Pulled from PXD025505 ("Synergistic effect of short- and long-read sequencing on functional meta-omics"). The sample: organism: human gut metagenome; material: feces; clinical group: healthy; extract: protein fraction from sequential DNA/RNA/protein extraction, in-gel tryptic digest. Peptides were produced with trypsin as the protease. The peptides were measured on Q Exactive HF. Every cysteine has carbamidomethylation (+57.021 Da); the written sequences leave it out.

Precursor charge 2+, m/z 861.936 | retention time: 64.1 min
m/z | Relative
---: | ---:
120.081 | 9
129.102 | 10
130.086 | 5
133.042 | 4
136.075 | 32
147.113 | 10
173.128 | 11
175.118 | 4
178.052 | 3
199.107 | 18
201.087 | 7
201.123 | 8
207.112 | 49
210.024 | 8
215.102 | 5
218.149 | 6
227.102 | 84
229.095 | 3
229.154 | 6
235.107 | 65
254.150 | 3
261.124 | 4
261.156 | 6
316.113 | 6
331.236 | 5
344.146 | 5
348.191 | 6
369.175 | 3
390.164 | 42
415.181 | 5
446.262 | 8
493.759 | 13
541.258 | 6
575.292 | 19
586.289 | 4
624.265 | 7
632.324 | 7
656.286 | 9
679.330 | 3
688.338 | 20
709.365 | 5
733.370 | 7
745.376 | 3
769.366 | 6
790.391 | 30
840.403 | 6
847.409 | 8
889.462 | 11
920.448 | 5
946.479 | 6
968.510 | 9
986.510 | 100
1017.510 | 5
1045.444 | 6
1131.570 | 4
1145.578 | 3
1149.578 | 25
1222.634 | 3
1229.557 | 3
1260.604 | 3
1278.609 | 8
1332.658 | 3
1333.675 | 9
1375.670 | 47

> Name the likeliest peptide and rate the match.
AYIPEYPVGTADDIAK, secure, 99%

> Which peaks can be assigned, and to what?
986.51 = y10, 227.10 = PE internal, 235.11 = b2, 207.11 = a2, 1375.67 = y13, 390.16 = PEY internal, 136.08 = immonium Y, 790.39 = y8, 1149.58 = y11, 688.34 = y13^2, 575.29 = y11^2, 199.11 = PE-28 internal, 493.76 = y10^2, 889.46 = y9, 147.11 = y1, 129.10 = y1-18, 968.51 = y10-18, 446.26 = y4, 1278.61 = y12, 201.12 = y2-17, 632.32 = y6, 733.37 = y7, 218.15 = y2, 348.19 = b3, 541.26 = PVGTAD internal, 130.09 = y1-17, 415.18 = ADDI internal, 344.15 = DDI internal, 331.24 = y3, 1131.57 = y11-18, 261.12 = YP internal, 586.29 = PEYPV internal, 254.15 = PVG internal, 1260.60 = y12-18, 679.33 = y13-18^2

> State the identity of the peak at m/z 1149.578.
The ion observed at m/z 1149.578 is y11. It represents the last 11 residues (YPVGTADDIAK), charge 1+.

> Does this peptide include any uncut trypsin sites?
Zero missed sites.

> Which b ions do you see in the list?
b2 and b3.